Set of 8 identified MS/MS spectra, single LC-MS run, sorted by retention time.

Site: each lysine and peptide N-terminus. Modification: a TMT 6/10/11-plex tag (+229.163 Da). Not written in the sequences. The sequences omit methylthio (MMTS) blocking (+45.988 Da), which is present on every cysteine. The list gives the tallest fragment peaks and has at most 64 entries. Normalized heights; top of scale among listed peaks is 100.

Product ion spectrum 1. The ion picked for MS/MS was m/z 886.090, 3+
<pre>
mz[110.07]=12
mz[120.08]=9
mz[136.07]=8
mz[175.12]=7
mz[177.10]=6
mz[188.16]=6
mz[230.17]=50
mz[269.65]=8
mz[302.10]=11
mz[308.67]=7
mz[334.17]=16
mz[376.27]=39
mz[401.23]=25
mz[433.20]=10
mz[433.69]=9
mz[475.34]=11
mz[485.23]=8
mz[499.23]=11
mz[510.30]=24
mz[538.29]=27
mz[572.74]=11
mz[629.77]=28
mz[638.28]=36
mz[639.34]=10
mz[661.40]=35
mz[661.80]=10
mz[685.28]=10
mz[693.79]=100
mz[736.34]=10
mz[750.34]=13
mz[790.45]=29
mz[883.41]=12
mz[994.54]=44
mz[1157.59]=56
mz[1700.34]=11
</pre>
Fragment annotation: y1 +K 376.27; y2 +V 475.34; y4 +GE 661.40; y5 +E 790.45; y7 +GF 994.54; y8 +Y 1157.59; b2 +GN 401.23; b3 +H 538.29; b3^2 269.65; b4^2 +E 334.17; b6 +TD 883.41; b7^2 +N 499.23; b8^2 +M[Oxidation] 572.74; b9^2 +N 629.77; b10^2 +Q 693.79; b11^2 +I 750.34; b6-H2O^2 433.20; b6-NH3^2 433.69; b10-NH3^2 685.28; a3 510.30; Imm-H 110.07; Imm-F 120.08; Imm-Y 136.07; whole tag 230.17
Putative IDs:
  GNHETDNM[Oxidation]NQIYGFEGEVK	secure, 99%
Elemental formula: C108[13C]8H176N28[15N]2O39S
Matched intensity: 83%

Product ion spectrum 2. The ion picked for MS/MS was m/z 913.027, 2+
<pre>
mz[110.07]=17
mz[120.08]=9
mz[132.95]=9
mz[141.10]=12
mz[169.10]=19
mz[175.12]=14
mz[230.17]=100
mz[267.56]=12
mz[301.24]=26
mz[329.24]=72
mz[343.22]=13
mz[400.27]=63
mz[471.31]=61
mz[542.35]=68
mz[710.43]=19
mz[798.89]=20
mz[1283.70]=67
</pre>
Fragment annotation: y1 +R 175.12; y13 1283.70; b1 +V 329.24; b2 +A 400.27; b3 +A 471.31; b4 +A 542.35; b6 +PA 710.43; a1 301.24; int AP-CO 141.10; int AP 169.10; whole tag 230.17
Putative IDs:
  VAAAPAPAPAPAPEPLR	probable, 90%
Elemental formula: C81[13C]4H138N21[15N]O22
Matched intensity: 87%
Protein match: Myosin light chain 4 (Myl4, P17209)

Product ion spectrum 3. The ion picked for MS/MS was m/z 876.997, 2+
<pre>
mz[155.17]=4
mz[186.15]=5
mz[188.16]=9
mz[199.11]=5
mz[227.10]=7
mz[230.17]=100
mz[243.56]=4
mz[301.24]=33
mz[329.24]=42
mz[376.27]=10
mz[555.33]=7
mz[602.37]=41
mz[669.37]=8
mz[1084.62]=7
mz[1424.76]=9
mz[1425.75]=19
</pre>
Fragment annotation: y1 +K 376.27; y3 +PE 602.37; y8 1084.62; y11 +PEN 1424.76; b1 +V 329.24; b3 +PE 555.33; b4 +N 669.37; a1 301.24; int PE-CO 199.11; int PE 227.10; whole tag 230.17
Putative IDs:
  VPENPSNALPEK	probable, 90%
Elemental formula: C72[13C]8H131N17[15N]2O24
Matched intensity: 87%
Protein match: Small ribosomal subunit protein uS15m (Mrps15, Q5XI37)

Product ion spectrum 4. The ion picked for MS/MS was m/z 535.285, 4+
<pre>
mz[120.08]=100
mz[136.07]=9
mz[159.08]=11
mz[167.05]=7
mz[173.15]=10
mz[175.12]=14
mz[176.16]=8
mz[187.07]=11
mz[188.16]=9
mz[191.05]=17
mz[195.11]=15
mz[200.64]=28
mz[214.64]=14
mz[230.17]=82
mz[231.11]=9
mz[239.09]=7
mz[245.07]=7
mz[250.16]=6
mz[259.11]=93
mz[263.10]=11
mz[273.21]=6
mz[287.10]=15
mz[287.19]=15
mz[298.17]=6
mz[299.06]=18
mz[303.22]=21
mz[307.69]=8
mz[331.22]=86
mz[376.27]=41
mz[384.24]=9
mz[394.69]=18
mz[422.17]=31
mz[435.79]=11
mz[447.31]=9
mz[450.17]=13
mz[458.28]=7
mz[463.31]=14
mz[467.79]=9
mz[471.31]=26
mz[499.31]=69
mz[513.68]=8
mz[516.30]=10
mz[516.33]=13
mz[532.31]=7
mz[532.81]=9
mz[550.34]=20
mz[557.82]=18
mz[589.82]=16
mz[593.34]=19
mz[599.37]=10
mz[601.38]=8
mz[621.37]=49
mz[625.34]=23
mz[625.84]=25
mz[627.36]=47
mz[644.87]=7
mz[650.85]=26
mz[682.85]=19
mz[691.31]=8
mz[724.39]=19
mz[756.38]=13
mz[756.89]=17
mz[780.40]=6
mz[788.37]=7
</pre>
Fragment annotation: y1 +K 376.27; y6^2 467.79; y7^2 +E 532.31; y8^2 +D 589.82; y9^2 +A 625.34; y10^2 +D 682.85; y11^2 +F 756.38; b1 +T 331.22; b3 +PA 499.31; b4 +Q 627.36; y4-CH4SO 601.38; y6-CH4SO^2 435.79; y8-CH4SO^2 557.82; y9-CH4SO^2 593.34; y10-CH4SO^2 650.85; y11-CH4SO^2 724.39; a1 303.22; a3 471.31; a4 599.37; Imm-F 120.08; whole tag 230.17; y7^2 iso1 532.81; y9^2 iso1 625.84; y11^2 iso1 756.89
Putative IDs:
  TPAQFDADELRAAM[Oxidation]K	secure, 99%
Elemental formula: C87[13C]8H154N22[15N]2O29S
Matched intensity: 55%
Protein match: Annexin A1 (Anxa1, P07150)

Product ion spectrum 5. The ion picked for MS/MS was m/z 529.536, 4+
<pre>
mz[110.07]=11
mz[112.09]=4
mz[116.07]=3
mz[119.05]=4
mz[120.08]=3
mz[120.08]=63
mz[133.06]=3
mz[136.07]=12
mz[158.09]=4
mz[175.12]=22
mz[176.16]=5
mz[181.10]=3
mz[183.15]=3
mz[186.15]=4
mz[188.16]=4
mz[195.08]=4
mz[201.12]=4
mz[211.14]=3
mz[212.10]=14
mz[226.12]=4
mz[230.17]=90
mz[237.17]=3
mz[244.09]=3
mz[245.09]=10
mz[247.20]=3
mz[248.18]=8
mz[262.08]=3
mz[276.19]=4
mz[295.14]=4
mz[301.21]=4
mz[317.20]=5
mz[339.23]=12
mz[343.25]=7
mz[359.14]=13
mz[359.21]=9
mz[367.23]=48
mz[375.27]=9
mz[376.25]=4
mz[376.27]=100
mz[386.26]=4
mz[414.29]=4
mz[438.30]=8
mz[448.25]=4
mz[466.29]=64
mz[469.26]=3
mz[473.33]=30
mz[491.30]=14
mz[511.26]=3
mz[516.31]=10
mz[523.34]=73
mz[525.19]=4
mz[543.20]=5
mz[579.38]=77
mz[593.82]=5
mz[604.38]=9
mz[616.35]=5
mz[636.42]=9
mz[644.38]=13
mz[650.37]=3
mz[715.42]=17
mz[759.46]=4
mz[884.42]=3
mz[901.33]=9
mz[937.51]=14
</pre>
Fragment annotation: y1 +K 376.27; y2 +F 523.34; y3 +L 636.42; b1 +H 367.23; b2 +V 466.29; b3 +I 579.38; b6 +PM[Oxidation]N 937.51; b6^2 469.26; b5-CH4SO 759.46; a1 339.23; a2 438.30; int IP-CO 183.15; int IP 211.14; int NP 212.10; int PM[Oxidation] 245.09; int M[Oxidation]N 262.08; int PM[Oxidation]N 359.14; int PNTDD 543.20; Imm-H 110.07; Imm-F 120.08; whole tag 230.17
Putative IDs:
  HVIPM[Oxidation]NPNTDDLFK	secure, 99%
Elemental formula: C89[13C]8H153N21[15N]2O27S
Matched intensity: 69%

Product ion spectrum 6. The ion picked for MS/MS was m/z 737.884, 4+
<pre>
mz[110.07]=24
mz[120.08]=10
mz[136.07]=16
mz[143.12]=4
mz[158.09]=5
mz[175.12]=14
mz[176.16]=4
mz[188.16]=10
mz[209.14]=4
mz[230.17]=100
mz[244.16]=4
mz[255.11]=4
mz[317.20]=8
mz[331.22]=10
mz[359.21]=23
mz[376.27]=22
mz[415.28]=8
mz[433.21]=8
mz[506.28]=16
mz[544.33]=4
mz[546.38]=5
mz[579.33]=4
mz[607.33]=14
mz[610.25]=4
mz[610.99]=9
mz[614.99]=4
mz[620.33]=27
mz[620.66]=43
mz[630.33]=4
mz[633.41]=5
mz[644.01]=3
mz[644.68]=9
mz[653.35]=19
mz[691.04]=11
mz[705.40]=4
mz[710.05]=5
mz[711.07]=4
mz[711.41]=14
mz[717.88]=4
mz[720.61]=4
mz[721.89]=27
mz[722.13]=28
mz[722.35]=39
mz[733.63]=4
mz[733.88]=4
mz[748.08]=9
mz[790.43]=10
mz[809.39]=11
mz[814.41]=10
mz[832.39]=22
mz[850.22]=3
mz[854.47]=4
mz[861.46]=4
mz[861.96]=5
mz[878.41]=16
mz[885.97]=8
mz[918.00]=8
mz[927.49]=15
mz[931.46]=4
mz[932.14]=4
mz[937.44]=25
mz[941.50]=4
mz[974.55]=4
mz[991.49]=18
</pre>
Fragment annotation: y1 +R 175.12; y4 +GSN 433.21; y8 878.41; y9 +I 991.49; y14^2 885.97; b1 +E 359.21; b2 +F 506.28; b3 +T 607.33; b4 +D 722.35; b5 +S 809.39; b6 +Q 937.44; b11^2 861.46; b12^3 +H 620.33; b13^3 +V 653.35; b14^3 +I 691.04; b15^3 +G 710.05; b17^3 +LQ 790.43; y1-NH3 158.09; y8-CH4SO 814.41; y9-CH4SO 927.49; y15-NH3^2 941.50; a1 331.22; a3 579.33; precursor-CH4SO^4 721.89; precursor-NH3^4 733.63; int GK 415.28; int EGK 544.33; Imm-H 110.07; Imm-F 120.08; whole tag 230.17; b12^3 iso1 620.66; precursor-CH4SO^4 iso1 722.13; precursor-NH3^4 iso1 733.88; b11^2 iso1 861.96
Putative IDs:
  EFTDSQLQEGKHVIGLQM[Oxidation]GSNR	secure, 99%
Elemental formula: C120[13C]8H208N34[15N]2O41S
Matched intensity: 73%
Protein match: Transgelin (Tagln, P31232)

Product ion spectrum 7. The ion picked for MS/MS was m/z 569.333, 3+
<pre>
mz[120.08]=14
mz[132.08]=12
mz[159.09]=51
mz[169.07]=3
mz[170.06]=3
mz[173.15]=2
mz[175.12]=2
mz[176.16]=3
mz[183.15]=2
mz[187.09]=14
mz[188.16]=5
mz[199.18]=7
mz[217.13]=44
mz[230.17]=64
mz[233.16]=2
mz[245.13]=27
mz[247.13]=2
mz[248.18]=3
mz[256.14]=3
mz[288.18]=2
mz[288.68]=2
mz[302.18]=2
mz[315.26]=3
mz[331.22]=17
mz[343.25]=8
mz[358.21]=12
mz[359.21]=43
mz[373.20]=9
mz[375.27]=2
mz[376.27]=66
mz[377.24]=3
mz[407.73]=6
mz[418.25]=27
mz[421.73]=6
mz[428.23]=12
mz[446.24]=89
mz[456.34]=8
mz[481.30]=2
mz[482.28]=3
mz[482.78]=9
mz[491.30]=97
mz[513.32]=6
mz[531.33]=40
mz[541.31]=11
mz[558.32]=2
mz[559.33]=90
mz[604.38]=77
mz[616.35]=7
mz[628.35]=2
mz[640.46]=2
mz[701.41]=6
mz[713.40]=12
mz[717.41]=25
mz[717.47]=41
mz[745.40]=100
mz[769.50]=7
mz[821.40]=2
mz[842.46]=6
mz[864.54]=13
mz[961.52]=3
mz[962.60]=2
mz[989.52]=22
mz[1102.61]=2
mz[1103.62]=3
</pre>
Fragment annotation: y1 +K 376.27; y2 +D 491.30; y3 +I 604.38; y4 +L 717.47; y5 +F 864.54; y6^2 +P 481.30; b1 +E 359.21; b2 +S 446.24; b3 +L 559.33; b4 +W 745.40; b5 +P 842.46; b6 +F 989.52; b7 +L 1102.61; b2-H2O 428.23; b3-H2O 541.31; a1 331.22; a2 418.25; a3 531.33; a4 717.41; int PF-CO 217.13; int PF 245.13; int PFL 358.21; Imm-F 120.08; Imm-W 159.09; whole tag 230.17; b7 iso1 1103.62
Putative IDs:
  ESLWPFLIDK	secure, 99%
Elemental formula: C77[13C]8H130N14[15N]2O20
Matched intensity: 85%

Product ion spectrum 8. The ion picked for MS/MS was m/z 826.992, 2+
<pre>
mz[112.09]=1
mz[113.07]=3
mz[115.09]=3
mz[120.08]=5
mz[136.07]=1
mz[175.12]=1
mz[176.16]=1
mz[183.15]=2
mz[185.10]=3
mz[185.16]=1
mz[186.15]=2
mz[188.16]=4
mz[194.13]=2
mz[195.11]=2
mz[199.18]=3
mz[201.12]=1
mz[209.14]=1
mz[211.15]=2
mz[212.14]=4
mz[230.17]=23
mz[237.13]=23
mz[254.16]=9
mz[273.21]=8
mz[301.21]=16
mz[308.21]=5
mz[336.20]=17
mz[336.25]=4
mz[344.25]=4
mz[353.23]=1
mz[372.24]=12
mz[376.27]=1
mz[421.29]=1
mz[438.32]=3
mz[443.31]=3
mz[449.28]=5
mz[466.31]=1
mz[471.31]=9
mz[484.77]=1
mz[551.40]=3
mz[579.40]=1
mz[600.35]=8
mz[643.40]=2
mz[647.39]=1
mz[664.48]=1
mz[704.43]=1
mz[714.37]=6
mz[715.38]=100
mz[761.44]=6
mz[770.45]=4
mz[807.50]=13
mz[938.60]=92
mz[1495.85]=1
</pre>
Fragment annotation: y8 938.60; b1 +A 301.21; b2 +A 372.24; b3 +V 471.31; b4 +E 600.35; b5 +D 715.38; b7^2 +PR 484.77; b10^2 +VLL 647.39; b12^2 +LD 761.44; a1 273.21; a2 344.25; a3 443.31; int PR 254.16; int PRV 353.23; int PRVL 466.31; int PRVLL 579.40; Imm-R-NH3 112.09; whole tag 230.17
Putative IDs:
  AAVEDPRVLLLDL	secure, 99%
Elemental formula: C72[13C]4H130N17[15N]O22
Matched intensity: 69%

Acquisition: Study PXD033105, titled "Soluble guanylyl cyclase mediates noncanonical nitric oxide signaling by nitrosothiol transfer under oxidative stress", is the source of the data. Species listed for the study: Mus musculus and Rattus norvegicus. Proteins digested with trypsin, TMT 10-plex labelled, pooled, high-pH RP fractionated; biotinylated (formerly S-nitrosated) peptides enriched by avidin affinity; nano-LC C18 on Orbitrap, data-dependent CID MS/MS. The digest was prepared with trypsin. MS/MS acquired on Q Exactive HF.